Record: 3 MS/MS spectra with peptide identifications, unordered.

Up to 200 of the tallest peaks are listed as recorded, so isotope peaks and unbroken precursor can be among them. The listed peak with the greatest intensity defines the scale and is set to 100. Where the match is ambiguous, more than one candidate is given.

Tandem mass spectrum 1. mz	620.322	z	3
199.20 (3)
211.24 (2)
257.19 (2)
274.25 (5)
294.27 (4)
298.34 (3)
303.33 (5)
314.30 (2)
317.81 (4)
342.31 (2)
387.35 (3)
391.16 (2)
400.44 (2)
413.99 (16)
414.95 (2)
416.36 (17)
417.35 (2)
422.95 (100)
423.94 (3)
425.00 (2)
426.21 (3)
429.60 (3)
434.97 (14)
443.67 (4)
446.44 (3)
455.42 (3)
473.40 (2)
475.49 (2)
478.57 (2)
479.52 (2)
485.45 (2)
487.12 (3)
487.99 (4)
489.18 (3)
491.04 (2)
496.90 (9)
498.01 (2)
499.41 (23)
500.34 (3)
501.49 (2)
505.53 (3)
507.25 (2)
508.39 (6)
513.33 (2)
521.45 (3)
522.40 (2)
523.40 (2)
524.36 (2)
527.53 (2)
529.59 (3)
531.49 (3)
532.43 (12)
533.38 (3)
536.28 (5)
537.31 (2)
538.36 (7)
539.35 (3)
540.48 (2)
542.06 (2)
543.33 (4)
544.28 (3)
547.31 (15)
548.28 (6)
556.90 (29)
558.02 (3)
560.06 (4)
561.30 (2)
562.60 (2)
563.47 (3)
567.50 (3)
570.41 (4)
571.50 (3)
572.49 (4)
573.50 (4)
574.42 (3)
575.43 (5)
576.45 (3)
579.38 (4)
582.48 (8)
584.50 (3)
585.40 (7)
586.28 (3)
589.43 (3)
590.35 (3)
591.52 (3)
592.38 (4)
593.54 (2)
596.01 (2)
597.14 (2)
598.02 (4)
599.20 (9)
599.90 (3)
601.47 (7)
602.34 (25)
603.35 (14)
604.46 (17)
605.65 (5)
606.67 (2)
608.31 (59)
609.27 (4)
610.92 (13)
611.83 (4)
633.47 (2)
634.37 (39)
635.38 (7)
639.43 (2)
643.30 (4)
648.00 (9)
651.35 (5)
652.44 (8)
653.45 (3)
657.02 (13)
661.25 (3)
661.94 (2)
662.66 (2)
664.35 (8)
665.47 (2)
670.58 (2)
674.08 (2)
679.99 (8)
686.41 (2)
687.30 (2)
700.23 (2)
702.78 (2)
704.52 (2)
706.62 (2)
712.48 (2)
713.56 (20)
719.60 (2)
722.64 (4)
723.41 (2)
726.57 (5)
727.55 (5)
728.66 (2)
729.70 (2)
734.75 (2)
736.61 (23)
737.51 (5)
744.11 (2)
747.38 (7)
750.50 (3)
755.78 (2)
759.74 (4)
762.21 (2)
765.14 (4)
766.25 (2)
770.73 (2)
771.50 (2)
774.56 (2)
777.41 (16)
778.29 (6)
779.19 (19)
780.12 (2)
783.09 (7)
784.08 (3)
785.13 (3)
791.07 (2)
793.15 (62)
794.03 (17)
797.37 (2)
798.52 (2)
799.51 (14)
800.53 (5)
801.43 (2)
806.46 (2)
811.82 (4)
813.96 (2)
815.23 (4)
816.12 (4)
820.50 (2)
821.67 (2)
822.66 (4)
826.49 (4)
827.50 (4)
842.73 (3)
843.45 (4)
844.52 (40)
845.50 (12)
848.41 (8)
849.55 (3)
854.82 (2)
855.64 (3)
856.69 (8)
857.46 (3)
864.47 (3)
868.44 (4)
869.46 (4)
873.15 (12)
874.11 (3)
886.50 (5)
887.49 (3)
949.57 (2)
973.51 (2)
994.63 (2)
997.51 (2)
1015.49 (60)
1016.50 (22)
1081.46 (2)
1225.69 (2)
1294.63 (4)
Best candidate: IPMPVNFSEPLSMLQR
Conf.: very strong, 99%
Stretches of unproven order: I1-P2, P4-V5, N6-F7, Q15-R16
Peaks accounted for:
| m/z | ion |
|---|---|
| 422.95 | y7(2+) |
| 1015.49 | b9 |
| 844.52 | y7 |
| 634.37 | y5 |
| 556.90 | b10(2+) |
| 499.41 | b9-H2O(2+) |
| 1016.50 | b9 iso1 |
| 713.56 | b13-H2O(2+) |
| 779.19 | b14(2+) |
| 416.36 | y3 |
| 604.46 | y10(2+) or b11-H2O(2+) |
| 547.31 | y4 |
| 799.51 | b7 |
| 434.97 | b8-H2O(2+) |
| 657.02 | b12(2+) |
| 845.50 | y7 iso1 |
| 648.00 | b12-H2O(2+) |
| 538.36 | b5 |
| 548.28 | y4 iso1 |
| 800.53 | b7 iso1 |
| 886.50 | b8 |
| 539.35 | b5 iso1 |
| 887.49 | b8 iso1 |
| 1225.69 | b11 |
| 417.35 | y3 iso1 |
| 342.31 | b3 |
| 973.51 | y8 |
| 211.24 | b2 |

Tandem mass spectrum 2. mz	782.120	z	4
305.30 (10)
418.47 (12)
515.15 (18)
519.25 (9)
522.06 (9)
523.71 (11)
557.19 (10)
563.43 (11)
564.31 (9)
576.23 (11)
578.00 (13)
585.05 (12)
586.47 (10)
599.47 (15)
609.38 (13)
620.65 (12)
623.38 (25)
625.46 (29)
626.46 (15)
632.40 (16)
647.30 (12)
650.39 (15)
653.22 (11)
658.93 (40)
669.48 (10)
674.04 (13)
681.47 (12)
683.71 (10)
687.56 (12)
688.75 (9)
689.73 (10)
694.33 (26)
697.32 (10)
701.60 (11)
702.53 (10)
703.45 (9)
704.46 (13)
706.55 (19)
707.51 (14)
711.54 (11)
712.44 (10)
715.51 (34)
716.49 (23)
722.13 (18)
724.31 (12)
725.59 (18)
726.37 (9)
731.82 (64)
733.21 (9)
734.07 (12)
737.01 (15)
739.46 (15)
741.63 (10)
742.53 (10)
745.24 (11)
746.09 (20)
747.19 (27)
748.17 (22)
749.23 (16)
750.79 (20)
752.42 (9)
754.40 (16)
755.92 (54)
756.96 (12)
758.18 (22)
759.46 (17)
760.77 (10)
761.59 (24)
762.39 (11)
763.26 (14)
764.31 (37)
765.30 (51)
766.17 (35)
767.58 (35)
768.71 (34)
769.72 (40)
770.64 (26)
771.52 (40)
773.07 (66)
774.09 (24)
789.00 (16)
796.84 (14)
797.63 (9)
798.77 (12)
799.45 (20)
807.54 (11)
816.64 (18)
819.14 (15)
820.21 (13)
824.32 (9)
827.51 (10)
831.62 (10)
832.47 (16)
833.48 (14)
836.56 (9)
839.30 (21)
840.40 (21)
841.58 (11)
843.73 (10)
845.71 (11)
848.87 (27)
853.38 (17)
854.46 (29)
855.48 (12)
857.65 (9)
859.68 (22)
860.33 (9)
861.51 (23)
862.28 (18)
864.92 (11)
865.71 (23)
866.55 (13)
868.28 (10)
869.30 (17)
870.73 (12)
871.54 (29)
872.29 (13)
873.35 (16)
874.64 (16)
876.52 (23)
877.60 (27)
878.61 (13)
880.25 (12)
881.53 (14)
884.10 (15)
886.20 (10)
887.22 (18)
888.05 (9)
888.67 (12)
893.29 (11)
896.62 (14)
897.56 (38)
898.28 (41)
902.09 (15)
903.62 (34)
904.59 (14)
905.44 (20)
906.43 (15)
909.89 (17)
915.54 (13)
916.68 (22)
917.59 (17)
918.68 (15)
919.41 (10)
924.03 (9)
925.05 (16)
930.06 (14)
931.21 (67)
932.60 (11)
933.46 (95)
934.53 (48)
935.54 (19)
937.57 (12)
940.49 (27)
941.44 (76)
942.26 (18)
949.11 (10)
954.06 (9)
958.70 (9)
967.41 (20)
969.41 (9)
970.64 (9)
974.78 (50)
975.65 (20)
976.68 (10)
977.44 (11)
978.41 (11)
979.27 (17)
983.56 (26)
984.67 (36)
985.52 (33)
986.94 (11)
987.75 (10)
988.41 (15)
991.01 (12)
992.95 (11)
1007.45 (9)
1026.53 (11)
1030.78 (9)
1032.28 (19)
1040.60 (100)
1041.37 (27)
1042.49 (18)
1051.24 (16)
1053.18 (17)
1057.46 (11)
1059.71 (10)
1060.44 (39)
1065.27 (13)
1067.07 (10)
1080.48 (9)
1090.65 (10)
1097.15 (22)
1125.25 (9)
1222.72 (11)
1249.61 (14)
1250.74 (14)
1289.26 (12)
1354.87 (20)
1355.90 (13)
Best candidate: GVDGFHVQNAQYLYEDENLGDETLITGK
Conf.: very strong, 99%
Stretches of unproven order: G1-A10, Q11-Y12, D16-E17, T23-I25, T26-K28
Peaks accounted for:
| m/z | ion |
|---|---|
| 1040.60 | b18(2+) |
| 933.46 | y9 |
| 934.53 | y9 iso1 |
| 658.93 | b12(2+) |
| 767.58 | y14(2+) |
| 715.51 | b13(2+) |
| 983.56 | b17(2+) |
| 761.59 | y7 |
| 876.52 | y8 |
| 861.51 | b15(2+) |
| 1097.15 | b19(2+) |
| 632.40 | y6 |
| 1051.24 | y18(2+) |
| 305.30 | y3 |

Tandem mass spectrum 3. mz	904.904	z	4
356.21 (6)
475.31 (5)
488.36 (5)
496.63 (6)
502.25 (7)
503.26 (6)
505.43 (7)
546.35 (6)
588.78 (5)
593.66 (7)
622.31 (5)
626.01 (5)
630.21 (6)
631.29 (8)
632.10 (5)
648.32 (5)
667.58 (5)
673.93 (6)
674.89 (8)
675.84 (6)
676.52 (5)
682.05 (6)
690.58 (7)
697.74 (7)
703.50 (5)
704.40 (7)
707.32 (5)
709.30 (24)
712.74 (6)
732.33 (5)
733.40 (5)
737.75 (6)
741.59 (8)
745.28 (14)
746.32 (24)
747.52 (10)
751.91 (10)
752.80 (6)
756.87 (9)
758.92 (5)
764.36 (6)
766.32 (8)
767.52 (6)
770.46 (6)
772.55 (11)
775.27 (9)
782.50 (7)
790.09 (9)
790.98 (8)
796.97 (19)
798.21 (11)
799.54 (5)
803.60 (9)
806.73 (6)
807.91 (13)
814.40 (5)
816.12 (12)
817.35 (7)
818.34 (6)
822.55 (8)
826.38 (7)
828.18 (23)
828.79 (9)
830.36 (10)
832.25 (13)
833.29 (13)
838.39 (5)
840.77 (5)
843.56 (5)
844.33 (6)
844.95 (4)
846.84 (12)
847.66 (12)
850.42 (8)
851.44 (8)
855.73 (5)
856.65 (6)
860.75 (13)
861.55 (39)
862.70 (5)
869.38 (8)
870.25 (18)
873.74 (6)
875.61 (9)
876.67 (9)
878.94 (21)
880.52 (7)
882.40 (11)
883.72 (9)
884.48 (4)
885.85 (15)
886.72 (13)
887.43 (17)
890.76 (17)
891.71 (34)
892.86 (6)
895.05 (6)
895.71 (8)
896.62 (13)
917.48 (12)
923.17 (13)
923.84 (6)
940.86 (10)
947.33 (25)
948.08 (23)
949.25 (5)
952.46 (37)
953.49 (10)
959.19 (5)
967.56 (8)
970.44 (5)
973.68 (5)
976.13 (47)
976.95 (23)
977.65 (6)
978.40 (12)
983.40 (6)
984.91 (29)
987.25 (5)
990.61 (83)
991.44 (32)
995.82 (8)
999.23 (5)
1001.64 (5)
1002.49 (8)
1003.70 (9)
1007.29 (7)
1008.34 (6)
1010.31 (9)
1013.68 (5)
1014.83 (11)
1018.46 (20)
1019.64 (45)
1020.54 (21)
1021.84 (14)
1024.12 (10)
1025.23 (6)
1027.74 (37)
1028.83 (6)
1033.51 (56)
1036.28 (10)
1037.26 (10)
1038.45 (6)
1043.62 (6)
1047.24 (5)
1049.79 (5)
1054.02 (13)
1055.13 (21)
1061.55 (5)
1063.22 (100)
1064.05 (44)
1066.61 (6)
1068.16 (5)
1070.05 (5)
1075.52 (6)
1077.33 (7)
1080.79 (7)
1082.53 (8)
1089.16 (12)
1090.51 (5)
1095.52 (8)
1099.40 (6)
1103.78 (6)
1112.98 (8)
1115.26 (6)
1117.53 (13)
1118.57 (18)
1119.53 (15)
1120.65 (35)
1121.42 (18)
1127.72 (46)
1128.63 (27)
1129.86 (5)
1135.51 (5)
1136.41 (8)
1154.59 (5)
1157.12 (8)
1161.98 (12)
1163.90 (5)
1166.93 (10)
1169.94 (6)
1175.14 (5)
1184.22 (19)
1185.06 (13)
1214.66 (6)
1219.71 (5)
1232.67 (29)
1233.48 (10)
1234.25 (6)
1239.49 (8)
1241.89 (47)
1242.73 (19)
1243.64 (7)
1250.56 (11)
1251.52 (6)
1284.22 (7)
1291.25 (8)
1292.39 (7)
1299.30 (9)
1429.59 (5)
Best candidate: QEDFQDSWVDLESSGNSTGALHSIHNGNSEVEK
Conf.: very strong, 99%
Stretches of unproven order: Q1-E2, D3-Q5, D6-S7, G15-N16, T18-K33
Peaks accounted for:
| m/z | ion |
|---|---|
| 1063.22 | y21(2+) |
| 990.61 | y28(3+) |
| 976.13 | y19(2+) |
| 1241.89 | y24(2+) |
| 1127.72 | y22(2+) |
| 1019.64 | y20(2+) |
| 861.55 | y25(3+) |
| 952.46 | y27(3+) or b26(3+) |
| 1120.65 | y31(3+) |
| 1018.46 | b8-H2O |
| 1184.22 | y23(2+) |
| 890.76 | y17(2+) |
| 745.28 | b6-H2O or y7-NH3 |
| 1117.53 | b9-H2O |
| 833.29 | b7-NH3 |
| 846.84 | y16(2+) |
| 1250.56 | b10 |
| 1036.28 | b8 |
| 1291.25 | y25(2+) |
| 850.42 | b7 |
| 1251.52 | b10 iso1 |
| 1135.51 | b9 |
| 648.32 | b5 |

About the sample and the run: The origin of the sample is Magallana gigas. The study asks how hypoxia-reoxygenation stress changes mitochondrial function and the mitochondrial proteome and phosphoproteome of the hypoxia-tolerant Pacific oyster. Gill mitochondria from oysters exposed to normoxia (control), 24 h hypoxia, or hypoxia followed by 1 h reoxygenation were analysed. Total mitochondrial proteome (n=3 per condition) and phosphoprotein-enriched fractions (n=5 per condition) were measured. The sample: material: gill mitochondria; extract: phosphoprotein-enriched mitochondrial proteins. Proteolysis: trypsin. Expect fragment mass errors of up to 0.5 m/z.